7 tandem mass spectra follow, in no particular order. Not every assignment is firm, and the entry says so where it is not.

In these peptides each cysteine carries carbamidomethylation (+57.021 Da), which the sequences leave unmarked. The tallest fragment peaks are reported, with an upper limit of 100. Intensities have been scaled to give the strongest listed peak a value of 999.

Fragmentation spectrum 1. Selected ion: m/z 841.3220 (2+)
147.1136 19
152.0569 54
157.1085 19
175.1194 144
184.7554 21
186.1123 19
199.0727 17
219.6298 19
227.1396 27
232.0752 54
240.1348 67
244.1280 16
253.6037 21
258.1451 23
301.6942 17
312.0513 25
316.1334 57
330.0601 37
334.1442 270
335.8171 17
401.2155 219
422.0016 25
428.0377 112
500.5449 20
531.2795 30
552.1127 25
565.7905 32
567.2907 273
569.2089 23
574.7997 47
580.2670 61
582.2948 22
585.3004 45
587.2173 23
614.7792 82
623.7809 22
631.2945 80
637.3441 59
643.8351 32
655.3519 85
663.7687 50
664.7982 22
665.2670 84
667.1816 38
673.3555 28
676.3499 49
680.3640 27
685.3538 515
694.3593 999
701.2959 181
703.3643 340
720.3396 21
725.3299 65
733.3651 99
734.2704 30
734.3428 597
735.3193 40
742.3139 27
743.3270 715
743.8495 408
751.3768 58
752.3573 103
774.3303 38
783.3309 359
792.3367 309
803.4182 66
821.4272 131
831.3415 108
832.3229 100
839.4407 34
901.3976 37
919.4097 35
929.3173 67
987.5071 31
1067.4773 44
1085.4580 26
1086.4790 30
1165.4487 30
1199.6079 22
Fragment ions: 157.1085: y1-H2O | 175.1194: y1 | 240.1348: b2-H2O | 258.1451: b2 | 401.2155: y3 | 567.2907: y5-H3PO4 | 580.2670: y10-H3PO4(2+) | 655.3519: b6-H3PO4 | 663.7687: y11-H3PO4(2+) | 665.2670: y5 | 735.3193: b6-H2O | 792.3367: precursor-H3PO4(2+) | 831.3415: y7-H3PO4 | 832.3229: precursor-H2O(2+) | 919.4097: b8-H3PO4 | 929.3173: y7
Peptide candidates: {"EKS(ph)ATRPS(ph)PS(ph)PER": "almost certain"}
Bond coverage: 5 of 12
Order not shown by the fragments: E1-K2, S3-R6, P7-S8, P9-S10, P11-E12

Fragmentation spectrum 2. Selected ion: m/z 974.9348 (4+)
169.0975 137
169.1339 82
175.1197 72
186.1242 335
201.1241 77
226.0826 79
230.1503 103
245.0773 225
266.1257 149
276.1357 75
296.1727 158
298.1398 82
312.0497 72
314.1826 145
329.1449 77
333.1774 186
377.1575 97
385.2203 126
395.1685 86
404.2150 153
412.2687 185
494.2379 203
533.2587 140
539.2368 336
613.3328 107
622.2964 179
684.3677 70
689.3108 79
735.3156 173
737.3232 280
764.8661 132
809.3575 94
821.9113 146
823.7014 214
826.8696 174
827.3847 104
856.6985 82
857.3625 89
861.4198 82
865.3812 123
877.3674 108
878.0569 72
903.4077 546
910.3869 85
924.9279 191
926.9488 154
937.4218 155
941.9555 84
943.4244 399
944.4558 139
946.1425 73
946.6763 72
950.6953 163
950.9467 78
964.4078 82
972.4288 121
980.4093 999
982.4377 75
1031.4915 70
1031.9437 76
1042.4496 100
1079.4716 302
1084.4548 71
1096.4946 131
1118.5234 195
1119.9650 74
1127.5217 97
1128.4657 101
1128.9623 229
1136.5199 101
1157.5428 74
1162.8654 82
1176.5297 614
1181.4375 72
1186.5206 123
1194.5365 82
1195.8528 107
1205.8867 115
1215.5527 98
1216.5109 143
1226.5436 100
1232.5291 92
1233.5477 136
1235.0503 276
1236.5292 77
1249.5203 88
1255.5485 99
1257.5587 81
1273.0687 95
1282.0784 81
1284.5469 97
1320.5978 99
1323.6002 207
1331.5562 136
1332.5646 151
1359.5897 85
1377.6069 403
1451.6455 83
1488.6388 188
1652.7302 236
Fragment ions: none made
Peptide candidates: none found

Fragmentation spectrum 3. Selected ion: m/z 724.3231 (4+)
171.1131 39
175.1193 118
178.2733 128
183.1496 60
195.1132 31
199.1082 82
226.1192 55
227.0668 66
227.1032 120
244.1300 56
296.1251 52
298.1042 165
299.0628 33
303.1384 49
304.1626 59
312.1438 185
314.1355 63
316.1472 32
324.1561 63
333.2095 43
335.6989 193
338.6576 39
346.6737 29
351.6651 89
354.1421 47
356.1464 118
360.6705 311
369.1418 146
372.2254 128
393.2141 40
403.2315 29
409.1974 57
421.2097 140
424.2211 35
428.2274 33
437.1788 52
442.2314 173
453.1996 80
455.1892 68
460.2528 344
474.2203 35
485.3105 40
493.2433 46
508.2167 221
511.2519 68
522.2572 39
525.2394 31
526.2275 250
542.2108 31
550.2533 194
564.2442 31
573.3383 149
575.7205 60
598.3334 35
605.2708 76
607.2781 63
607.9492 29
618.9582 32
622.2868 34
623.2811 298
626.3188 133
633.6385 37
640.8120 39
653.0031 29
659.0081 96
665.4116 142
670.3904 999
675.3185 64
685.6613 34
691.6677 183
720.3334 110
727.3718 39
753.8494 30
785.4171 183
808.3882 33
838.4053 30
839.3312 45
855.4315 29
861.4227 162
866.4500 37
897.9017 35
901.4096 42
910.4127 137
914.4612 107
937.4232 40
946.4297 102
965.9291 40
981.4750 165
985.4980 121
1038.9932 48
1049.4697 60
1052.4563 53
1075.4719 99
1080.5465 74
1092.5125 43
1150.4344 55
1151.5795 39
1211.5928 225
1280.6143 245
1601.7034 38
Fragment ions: 171.1131: internal LG | 175.1193: y1 | 195.1132: internal PP | 199.1082: internal PT | 227.1032: internal PE | 244.1300: internal DK | 296.1251: internal PTD-H2O | 303.1384: b6-H2O(2+) | 304.1626: y2 | 312.1438: b6(2+) | 314.1355: internal PTD | 324.1561: internal PPE | 335.6989: y6(2+) | 351.6651: b7-H2O(2+) | 354.1421: b3 | 356.1464: internal PEE | 360.6705: b7(2+) | 393.2141: y7(2+) | 403.2315: y3 | 409.1974: b8(2+) | 421.2097: internal PPPE | 437.1788: b4-H2O | 442.2314: internal PTDK | 453.1996: internal PPEE | 455.1892: b4 | 460.2528: y4 | 508.2167: b5-H2O | 526.2275: b5 | 542.2108: internal PEAED | 550.2533: internal PPPEE | 573.3383: y5 | 605.2708: b6-H2O | 607.2781: y16(3+) | 623.2811: b6 | 640.8120: y12-H3PO4(2+) | 670.3904: y6 | 720.3334: b7 | 753.8494: y13(2+) | 785.4171: y7 | 861.4227: y16-H3PO4(2+) | 901.4096: y16-H2O(2+) | 910.4127: y16(2+) | 914.4612: y8 | 946.4297: b9 | 965.9291: y17-H2O(2+) | 985.4980: y9 | 1038.9932: y19-H3PO4(2+) | 1075.4719: b10 | 1211.5928: y11 | 1280.6143: y12-H3PO4
Peptide candidates: {"SEHTAPPPEEPTDKS(ph)PEAEDPLGVER": "almost certain"}
Bond coverage: 19 of 25
Order not shown by the fragments: S1-H3, P11-D13, K14-S15, P16-E17

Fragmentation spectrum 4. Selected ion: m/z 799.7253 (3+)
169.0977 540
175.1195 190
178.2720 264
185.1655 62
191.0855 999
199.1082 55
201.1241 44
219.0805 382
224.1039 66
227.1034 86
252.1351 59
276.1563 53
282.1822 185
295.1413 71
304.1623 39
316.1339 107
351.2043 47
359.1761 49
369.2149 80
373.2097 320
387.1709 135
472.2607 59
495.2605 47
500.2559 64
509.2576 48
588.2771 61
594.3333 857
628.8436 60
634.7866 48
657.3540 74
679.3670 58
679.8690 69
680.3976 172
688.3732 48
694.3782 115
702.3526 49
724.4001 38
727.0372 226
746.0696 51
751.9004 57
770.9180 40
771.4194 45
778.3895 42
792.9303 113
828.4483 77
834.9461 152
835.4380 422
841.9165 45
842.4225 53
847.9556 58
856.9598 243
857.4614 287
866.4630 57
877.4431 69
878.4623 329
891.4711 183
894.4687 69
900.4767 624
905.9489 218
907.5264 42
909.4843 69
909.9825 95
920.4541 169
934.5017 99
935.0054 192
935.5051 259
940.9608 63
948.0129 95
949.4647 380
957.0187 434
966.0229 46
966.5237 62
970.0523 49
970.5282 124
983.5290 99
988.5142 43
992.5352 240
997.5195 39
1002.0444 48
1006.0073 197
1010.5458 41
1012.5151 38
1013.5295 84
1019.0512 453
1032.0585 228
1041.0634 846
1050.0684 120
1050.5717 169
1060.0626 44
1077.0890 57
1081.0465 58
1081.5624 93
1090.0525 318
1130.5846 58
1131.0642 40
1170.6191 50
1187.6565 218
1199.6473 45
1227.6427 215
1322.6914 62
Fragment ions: 169.0977: internal AP | 175.1195: y1 | 191.0855: a2 | 201.1241: internal LS | 219.0805: b2 | 252.1351: b3-CH4SO | 282.1822: internal PAL | 304.1623: y2 | 316.1339: b3 | 359.1761: a4 | 369.2149: internal PALS | 387.1709: b4 | 472.2607: a5 | 500.2559: b5 | 594.3333: y10(2+) | 628.8436: y11-H3PO4(2+) | 679.3670: y12-H3PO4(2+) | 679.8690: y12-H3PO4(2+) iso1 | 727.0372: y20(3+) | 778.3895: precursor-CH4SO(3+) | 792.9303: y14-H3PO4(2+) | 828.4483: y15-H3PO4(2+) | 835.4380: y7 | 841.9165: y14(2+) | 842.4225: y14(2+) iso1 | 856.9598: y16-H3PO4(2+) | 857.4614: y16-H3PO4(2+) iso1 | 877.4431: y15(2+) | 900.4767: y17-H3PO4(2+) | 905.9489: y16(2+) | 934.5017: y8 | 949.4647: y17(2+) | 957.0187: y18-H3PO4(2+) | 992.5352: y19-H3PO4(2+) | 1006.0073: y18(2+) | 1041.0634: y20-H3PO4(2+) | 1081.0465: y20-H2O(2+) | 1081.5624: y20-H2O(2+) iso1 | 1090.0525: y20(2+) | 1187.6565: y10
Peptide candidates: {"M(ox)APALSGANLTS(ph)PRVPLSAYER": "almost certain"}
Bond coverage: 12 of 21
Order not shown by the fragments: M1-A2, N9-S12, P13-R14, P16-Y20

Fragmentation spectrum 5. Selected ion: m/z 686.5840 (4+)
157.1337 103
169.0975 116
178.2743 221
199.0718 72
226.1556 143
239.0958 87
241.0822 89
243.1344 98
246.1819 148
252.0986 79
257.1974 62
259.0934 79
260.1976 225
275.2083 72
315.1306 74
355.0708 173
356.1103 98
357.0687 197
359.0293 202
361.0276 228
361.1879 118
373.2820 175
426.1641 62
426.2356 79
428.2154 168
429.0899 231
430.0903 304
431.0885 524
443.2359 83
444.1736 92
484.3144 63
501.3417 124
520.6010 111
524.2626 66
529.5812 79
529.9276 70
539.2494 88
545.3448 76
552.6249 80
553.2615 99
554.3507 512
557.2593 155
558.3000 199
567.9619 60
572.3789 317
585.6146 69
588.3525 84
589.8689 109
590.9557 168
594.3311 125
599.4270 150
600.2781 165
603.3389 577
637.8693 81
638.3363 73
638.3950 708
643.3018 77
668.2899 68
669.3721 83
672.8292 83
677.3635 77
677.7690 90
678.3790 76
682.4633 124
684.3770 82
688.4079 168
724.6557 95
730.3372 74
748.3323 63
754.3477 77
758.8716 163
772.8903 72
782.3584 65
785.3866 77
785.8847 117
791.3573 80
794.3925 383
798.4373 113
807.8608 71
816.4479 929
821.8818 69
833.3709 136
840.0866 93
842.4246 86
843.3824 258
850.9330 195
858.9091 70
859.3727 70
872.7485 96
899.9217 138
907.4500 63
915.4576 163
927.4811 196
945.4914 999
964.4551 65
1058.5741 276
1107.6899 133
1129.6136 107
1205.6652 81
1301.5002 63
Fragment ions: 226.1556: b2 | 241.0822: internal EE-H2O | 243.1344: internal LE | 259.0934: internal EE | 260.1976: y2 | 315.1306: internal DAQ | 373.2820: y3 | 428.2154: b4 | 444.1736: internal EDAQ | 484.3144: y4-NH3 | 501.3417: y4 | 539.2494: b5-H2O | 557.2593: b5 | 572.3789: y5 | 643.3018: b17(3+) | 668.2899: b6-H2O | 672.8292: b12-H3PO4(2+) | 724.6557: b19(3+) | 748.3323: b20(3+) | 758.8716: b14-H3PO4(2+) | 794.3925: b15-H3PO4(2+) | 798.4373: y7-H2O | 807.8608: b14(2+) | 816.4479: y7 | 833.3709: b7 | 843.3824: b15(2+) | 850.9330: b16-H3PO4(2+) | 899.9217: b16(2+) | 915.4576: b17-H3PO4(2+) | 927.4811: y8-H2O | 945.4914: y8 | 964.4551: b17(2+) | 1058.5741: y9 | 1129.6136: y10
Peptide candidates: {"KPSDEEFASRKS(ph)TAALEEDAQILK": "about even", "KPSDEEFAS(ph)RKSTAALEEDAQILK": "about even"}

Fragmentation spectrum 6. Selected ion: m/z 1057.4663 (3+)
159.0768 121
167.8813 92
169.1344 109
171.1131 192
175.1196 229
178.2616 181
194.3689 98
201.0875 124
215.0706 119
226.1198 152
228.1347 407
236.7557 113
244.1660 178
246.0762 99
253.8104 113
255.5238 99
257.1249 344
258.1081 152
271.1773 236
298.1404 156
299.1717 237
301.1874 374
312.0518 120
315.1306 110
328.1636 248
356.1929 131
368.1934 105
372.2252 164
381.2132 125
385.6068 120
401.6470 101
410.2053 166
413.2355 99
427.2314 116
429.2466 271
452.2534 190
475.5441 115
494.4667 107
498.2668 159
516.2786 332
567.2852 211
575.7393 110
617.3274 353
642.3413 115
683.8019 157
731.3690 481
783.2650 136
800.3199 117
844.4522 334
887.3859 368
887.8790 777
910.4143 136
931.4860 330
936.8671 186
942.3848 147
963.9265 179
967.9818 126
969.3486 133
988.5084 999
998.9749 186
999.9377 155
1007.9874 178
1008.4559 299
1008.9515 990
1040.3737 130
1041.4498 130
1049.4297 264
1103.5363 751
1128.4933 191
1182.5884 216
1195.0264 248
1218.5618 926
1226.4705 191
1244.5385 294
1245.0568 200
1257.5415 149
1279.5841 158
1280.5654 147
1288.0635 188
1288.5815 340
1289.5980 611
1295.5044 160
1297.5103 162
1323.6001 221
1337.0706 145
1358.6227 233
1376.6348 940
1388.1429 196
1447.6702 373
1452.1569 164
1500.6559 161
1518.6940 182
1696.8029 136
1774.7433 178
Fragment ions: 159.0768: internal AS | 171.1131: b2 | 201.0875: internal EA | 226.1198: internal AGP | 228.1347: b3 | 244.1660: y2 | 257.1249: internal GAQ | 258.1081: internal GEA | 271.1773: a4 | 299.1717: b4 | 301.1874: y3 | 328.1636: internal GAQA | 356.1929: internal VGAQ | 372.2252: y4 | 410.2053: b5-NH3 | 427.2314: b5 | 429.2466: y5 | 498.2668: b6 | 516.2786: y6 | 567.2852: b7-H2O | 617.3274: y7 | 731.3690: y8 | 844.4522: y9 | 931.4860: y10 | 988.5084: y11 | 1103.5363: y12 | 1182.5884: b13-H3PO4 | 1195.0264: y26-H3PO4(2+) | 1218.5618: y13 | 1280.5654: b13 | 1289.5980: y14 | 1323.6001: y29-H3PO4(2+) | 1337.0706: y28(2+) | 1358.6227: y15-H2O | 1376.6348: y15 | 1447.6702: y16 | 1500.6559: y32(2+) | 1518.6940: y17 | 1696.8029: b19-H3PO4
Peptide candidates: {"AVGAQASVGS(ph)RSEGEGEAASADDGSLNTSGAGPK": "more likely than not", "AVGAQASVGSRS(ph)EGEGEAASADDGSLNTSGAGPK": "less likely", "AVGAQAS(ph)VGSRSEGEGEAASADDGSLNTSGAGPK": "less likely"}

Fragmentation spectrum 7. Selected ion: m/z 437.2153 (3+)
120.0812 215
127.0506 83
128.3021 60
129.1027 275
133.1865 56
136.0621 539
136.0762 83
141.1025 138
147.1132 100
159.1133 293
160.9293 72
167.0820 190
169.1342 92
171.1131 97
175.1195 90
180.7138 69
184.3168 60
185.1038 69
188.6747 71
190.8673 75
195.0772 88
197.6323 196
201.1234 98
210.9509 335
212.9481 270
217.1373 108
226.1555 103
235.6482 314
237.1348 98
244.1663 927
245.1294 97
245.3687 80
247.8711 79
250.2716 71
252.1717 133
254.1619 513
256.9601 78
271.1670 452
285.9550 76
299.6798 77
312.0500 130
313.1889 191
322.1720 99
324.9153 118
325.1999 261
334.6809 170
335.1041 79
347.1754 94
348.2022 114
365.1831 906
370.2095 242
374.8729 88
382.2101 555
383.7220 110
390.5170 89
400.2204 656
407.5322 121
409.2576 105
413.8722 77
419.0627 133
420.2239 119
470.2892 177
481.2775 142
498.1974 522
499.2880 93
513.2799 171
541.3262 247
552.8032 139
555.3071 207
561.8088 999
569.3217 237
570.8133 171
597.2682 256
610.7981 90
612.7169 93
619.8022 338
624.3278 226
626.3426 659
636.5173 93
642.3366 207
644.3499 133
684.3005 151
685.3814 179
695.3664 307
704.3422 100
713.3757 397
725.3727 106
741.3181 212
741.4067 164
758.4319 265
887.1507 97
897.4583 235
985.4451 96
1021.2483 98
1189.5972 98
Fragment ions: 120.0812: Imm-F | 129.1027: y1-H2O | 141.1025: a2 | 147.1132: y1 | 226.1555: y2-H2O | 244.1663: y2 | 313.1889: y3-H3PO4 | 322.1720: y7-H3PO4(2+) | 325.1999: b3 | 400.2204: y4-H3PO4 | 498.1974: y4 | 499.2880: y5-H3PO4 | 541.3262: a5 | 555.3071: internal PRPFG | 569.3217: b5 | 570.8133: y11-H3PO4(2+) | 597.2682: y5 | 610.7981: y11-H2O(2+) | 619.8022: y11(2+) | 626.3426: b6 | 642.3366: internal PRPFGS | 684.3005: y6 | 685.3814: a7 | 695.3664: b7-H2O | 713.3757: b7 | 741.3181: y7 | 985.4451: y9
Peptide candidates: {"APRPFGSVSS(ph)PK": "highly likely"}
Bond coverage: 8 of 11
Order not shown by the fragments: P2-R3, P4-F5, S9-S10

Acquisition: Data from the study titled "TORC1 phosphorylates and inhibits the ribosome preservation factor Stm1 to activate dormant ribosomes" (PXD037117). The study covers Saccharomyces cerevisiae and Homo sapiens. Mass spectrometer used: Orbitrap Fusion Lumos.